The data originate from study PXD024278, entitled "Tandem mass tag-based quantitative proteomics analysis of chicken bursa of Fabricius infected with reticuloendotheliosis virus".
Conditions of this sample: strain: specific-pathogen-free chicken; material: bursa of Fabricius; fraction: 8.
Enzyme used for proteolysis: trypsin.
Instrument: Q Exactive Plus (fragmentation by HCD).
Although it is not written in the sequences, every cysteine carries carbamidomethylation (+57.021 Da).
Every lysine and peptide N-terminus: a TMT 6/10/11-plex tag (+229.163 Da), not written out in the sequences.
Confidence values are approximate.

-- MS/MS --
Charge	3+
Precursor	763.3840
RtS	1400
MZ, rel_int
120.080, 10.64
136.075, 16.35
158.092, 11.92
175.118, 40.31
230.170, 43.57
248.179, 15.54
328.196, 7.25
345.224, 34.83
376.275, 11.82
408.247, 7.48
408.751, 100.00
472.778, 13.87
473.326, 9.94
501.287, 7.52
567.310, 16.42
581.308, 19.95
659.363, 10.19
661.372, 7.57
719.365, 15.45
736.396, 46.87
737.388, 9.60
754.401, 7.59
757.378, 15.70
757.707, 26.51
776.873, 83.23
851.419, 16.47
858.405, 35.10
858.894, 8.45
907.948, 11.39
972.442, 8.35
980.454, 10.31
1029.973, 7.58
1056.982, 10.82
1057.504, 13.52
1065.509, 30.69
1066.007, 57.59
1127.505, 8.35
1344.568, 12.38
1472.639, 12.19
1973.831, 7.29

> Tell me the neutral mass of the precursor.
A neutral mass of 2287.130 Da follows from (m/z − 1.00728) × 3.

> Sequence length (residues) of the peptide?
It has 15 residues.

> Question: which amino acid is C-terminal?
R (arginine).

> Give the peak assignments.
120.080: imm F, 136.075: imm Y, 158.092: y1-NH3, 175.118: y1, 230.170: cleaved tag, 328.196: y3-NH3, 345.224: y3, 408.751: b3 2+, 472.778: b4 2+, 501.287: b5 2+, 581.308: b6 2+, 719.365: b8 2+, 736.396: y6, 757.378: prec-H2O 3+, 757.707: prec-NH3 3+, 776.873: b9 2+, 851.419: y7, 858.405: b10 2+, 907.948: b11 2+, 980.454: y8, 1057.504: b14 2+, 1344.568: y11, 1472.639: y12

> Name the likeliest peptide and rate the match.
NKDQGCFEDYVEGLR (very strong)

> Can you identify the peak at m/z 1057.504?
mz=1057.504; ion=b14 2+; description=the first 14 residues (NKDQGCFEDYVEGL), charge 2+